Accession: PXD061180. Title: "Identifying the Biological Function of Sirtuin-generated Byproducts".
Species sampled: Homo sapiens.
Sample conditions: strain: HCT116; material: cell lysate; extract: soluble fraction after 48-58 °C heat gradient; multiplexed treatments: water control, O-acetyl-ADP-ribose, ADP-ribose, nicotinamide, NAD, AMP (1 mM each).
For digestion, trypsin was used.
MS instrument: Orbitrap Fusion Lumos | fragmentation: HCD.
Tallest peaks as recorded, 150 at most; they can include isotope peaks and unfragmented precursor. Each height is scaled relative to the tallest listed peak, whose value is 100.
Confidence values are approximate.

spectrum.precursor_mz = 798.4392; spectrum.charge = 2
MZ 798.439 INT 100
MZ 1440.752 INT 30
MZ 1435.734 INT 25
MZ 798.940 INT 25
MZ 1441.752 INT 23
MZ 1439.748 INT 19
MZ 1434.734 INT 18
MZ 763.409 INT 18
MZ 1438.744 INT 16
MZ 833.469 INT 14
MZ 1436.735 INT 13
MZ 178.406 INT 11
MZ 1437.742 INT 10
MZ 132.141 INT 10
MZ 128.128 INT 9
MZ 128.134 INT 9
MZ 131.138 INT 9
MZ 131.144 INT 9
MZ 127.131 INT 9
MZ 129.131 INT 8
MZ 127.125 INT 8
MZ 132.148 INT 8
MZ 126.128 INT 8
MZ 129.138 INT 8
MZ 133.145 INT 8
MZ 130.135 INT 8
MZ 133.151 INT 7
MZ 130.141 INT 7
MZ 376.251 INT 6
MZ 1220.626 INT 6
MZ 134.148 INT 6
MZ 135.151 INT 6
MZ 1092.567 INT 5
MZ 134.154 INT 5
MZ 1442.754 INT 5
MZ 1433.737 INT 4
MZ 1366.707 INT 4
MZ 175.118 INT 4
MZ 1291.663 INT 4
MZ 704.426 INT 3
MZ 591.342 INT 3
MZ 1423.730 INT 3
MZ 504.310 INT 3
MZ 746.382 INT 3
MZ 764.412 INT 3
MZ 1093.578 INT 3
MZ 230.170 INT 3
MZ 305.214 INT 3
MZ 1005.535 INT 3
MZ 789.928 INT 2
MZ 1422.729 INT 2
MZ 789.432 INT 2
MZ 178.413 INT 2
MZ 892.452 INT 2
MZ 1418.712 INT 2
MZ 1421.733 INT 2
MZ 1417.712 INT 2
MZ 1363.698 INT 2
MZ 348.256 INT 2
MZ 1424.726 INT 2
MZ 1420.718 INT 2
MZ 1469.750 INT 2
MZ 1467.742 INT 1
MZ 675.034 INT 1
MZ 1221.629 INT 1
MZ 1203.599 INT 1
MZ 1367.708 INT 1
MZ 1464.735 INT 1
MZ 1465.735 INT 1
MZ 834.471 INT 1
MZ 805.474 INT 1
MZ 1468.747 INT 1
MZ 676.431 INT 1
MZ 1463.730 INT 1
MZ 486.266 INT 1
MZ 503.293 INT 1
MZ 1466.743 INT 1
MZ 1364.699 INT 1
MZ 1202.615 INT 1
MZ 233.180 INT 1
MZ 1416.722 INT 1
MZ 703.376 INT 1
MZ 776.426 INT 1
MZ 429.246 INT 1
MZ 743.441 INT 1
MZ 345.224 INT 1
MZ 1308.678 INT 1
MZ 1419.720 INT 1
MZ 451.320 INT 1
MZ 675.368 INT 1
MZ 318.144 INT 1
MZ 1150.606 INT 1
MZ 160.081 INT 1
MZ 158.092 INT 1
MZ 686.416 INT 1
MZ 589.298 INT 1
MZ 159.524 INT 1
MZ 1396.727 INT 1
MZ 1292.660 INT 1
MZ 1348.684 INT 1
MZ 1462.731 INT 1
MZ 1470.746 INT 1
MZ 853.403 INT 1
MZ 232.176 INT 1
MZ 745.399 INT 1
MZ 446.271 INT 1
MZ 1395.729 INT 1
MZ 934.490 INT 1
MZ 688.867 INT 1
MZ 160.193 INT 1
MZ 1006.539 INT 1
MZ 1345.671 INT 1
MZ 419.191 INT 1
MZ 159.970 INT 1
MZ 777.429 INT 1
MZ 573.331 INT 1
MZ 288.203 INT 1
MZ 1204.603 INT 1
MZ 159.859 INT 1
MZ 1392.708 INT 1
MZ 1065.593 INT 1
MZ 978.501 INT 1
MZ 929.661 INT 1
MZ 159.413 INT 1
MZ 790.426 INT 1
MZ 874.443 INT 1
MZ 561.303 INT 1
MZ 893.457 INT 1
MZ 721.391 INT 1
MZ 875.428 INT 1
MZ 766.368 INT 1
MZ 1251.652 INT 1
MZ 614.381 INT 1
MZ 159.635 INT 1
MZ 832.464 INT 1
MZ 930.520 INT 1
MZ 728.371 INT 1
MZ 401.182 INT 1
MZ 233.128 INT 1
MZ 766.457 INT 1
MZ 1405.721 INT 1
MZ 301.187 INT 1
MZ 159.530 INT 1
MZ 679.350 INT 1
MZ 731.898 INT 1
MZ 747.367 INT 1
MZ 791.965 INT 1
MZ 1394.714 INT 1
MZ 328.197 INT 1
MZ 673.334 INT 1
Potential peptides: {"[TMTpro]-AQSLEPYGTGLR": "99%"}
Modifications: a TMTpro tag on the N-terminus; Precursor error: -0.1 ppm; Explained intensity: 61%; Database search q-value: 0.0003; Order not fixed by the main ion series: none
Annotation: 126.128: reporter ion | 127.125: reporter ion | 127.131: reporter ion | 128.128: reporter ion | 128.134: reporter ion | 129.131: reporter ion | 129.138: reporter ion | 130.135: reporter ion | 130.141: reporter ion | 131.138: reporter ion | 131.144: reporter ion | 132.141: reporter ion | 132.148: reporter ion | 133.145: reporter ion | 133.151: reporter ion | 134.148: reporter ion | 134.154: reporter ion | 135.151: reporter ion | 158.092: y1-NH3 | 175.118: y1 | 288.203: y2 | 305.214: whole tag | 318.144: int PYG | 328.197: y3-NH3 | 345.224: y3 | 348.256: a1 | 376.251: b1 | 419.191: int PYGT | 429.246: y4-NH3 | 446.271: y4 | 486.266: y5-NH3 | 503.293: y5 | 504.310: b2 | 573.331: b3-H2O | 589.298: int PYGTGL | 591.342: b3 | 676.431: a4 | 686.416: b4-H2O | 704.426: b4 | 745.399: y7-H2O | 746.382: y7-NH3 | 763.409: y7 | 764.412: y7 13C | 789.432: precursor-H2O++ | 789.928: precursor-H2O++ 13C | 790.426: precursor-H2O++ 13C2 | 798.439: precursor++ | 798.940: precursor++ 13C | 805.474: a5 | 833.469: b5 | 834.471: b5 13C | 874.443: y8-H2O | 875.428: y8-NH3 | 892.452: y8 | 893.457: y8 13C | 930.520: b6 | 1005.535: y9 | 1006.539: y9 13C | 1092.567: y10 | 1093.578: y10 13C | 1150.606: b8 | 1202.615: y11-H2O | 1203.599: y11-NH3 | 1204.603: y11-NH3 13C | 1220.626: y11 | 1221.629: y11 13C | 1251.652: b9 | 1308.678: b10